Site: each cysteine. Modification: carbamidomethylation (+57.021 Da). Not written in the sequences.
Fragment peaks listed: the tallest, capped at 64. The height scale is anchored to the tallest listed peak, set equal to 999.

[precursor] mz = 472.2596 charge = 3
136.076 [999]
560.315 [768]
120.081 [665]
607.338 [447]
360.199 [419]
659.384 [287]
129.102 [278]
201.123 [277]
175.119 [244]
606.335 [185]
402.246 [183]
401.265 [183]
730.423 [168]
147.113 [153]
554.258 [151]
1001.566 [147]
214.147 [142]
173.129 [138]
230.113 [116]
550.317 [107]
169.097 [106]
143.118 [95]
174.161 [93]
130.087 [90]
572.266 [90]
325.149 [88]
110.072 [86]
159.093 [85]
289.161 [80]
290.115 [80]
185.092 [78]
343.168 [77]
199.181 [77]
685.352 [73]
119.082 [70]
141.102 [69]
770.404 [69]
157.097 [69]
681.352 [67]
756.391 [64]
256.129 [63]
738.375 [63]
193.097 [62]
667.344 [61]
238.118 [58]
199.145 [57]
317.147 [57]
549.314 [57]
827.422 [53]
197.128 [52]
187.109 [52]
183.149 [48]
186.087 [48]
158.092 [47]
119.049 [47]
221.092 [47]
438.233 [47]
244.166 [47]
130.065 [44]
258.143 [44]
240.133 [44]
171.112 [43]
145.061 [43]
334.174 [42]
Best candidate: TQSPASLAVSLGQR, almost certain
Mods: none | Chemical formula: C59H103N19O21 | Monoisotopic mass: 1413.7576 Da | Precursor error: -0.4 ppm | Share of listed intensity explained: 33% | Bonds covered: 9 of 13 | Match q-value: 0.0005 | Observed mass: 1413.757 Da | Termini: one end was not made by the enzyme | Order not shown by the fragments: T1-Q2, A5-S6, S10-L11, G12-Q13
Ions assigned:
136.076 [999] none
560.315 [768] y5
120.081 [665] none
607.338 [447] none
360.199 [419] y3
659.384 [287] y6
129.102 [278] none
201.123 [277] none
175.119 [244] y1
606.335 [185] none
402.246 [183] none
401.265 [183] none
730.423 [168] y7
147.113 [153] none
554.258 [151] b6-18
1001.566 [147] y10
214.147 [142] none
173.129 [138] none
230.113 [116] b2
550.317 [107] none
169.097 [106] none
143.118 [95] none
174.161 [93] none
130.087 [90] none
572.266 [90] b6
325.149 [88] none
110.072 [86] none
159.093 [85] none
289.161 [80] none
290.115 [80] none
185.092 [78] none
343.168 [77] none
199.181 [77] none
685.352 [73] b7
119.082 [70] none
141.102 [69] none
770.404 [69] none
157.097 [69] none
681.352 [67] none
756.391 [64] b8
256.129 [63] SPA internal
738.375 [63] b8-18
193.097 [62] none
667.344 [61] b7-18
238.118 [58] SPA-18 internal
199.145 [57] none
317.147 [57] b3
549.314 [57] none
827.422 [53] none
197.128 [52] none
187.109 [52] none
183.149 [48] none
186.087 [48] none
158.092 [47] y1-17
119.049 [47] none
221.092 [47] none
438.233 [47] none
244.166 [47] none
130.065 [44] none
258.143 [44] AVS internal
240.133 [44] AVS-18 internal
171.112 [43] none
145.061 [43] none
334.174 [42] none

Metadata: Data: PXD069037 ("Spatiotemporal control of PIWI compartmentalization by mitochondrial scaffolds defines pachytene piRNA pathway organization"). The analysed material came from Mus musculus. The sample: material: testis; genotype: wild type; time: adult; extract: immunoprecipitate. Peptides were generated by digestion with trypsin. Instrument for these spectra: Q Exactive. Charge deconvolution was applied to those fragments whose charge was readable.